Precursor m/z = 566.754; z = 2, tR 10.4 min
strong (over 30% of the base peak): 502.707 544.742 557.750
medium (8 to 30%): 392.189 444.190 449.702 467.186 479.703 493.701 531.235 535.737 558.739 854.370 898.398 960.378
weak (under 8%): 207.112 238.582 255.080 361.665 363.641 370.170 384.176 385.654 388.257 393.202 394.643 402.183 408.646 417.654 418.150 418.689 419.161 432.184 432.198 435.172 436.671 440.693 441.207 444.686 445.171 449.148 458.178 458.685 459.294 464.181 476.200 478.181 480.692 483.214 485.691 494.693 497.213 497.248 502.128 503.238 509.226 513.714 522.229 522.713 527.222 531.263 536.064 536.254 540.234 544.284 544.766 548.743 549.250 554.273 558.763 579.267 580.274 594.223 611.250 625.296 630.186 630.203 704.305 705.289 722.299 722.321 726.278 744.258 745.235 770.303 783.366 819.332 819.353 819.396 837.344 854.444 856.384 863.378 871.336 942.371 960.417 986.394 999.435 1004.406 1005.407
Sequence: no confident match

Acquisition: The proteins were cleaved with trypsin. Acquired on timsTOF Pro.